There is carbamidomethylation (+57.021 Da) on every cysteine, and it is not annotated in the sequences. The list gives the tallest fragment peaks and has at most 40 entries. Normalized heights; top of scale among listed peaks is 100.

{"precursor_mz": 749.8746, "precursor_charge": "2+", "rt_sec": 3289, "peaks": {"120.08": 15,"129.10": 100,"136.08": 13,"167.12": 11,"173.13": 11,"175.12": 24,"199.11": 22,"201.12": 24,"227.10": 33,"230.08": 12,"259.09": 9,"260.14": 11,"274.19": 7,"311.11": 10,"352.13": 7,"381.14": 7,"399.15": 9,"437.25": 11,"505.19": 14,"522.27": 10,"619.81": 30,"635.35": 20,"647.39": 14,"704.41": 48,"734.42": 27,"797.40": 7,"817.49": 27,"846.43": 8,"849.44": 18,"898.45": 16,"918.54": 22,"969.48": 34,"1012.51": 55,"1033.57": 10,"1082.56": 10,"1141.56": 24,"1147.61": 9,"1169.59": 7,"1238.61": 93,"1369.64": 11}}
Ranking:
  FGM(+15.99)NDTLGPIYVR - 99%
Modified residues: oxidation on M3 | Molecular formula: C67H103N17O20S | Calculated mass: 1497.7286 Da | Share of listed intensity explained: 24% | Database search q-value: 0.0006 | Source protein: EG:100G10.7 protein (Spg7, O76867) | Protein positions: 699-711 | Neutral mass: 1497.735 Da | Order taken from the database: F1-M3, P9-I10
Fragment annotation:
- 120.08: imm. F
- 136.08: imm. Y
- 175.12: y1+
- 274.19: y2+
- 352.13: b3+
- 437.25: y3+
- 647.39: y5+
- 704.41: y6+
- 817.49: y7+
- 918.54: y8+
- 1033.57: y9+
- 1147.61: y10+

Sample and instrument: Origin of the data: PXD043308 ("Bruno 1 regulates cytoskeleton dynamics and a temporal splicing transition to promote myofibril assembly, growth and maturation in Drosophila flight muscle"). Sample source (organism): Drosophila melanogaster. Sample conditions: material: flight muscle. Protein digestion was performed with trypsin. MS/MS on Q Exactive HF, fragmentation by HCD.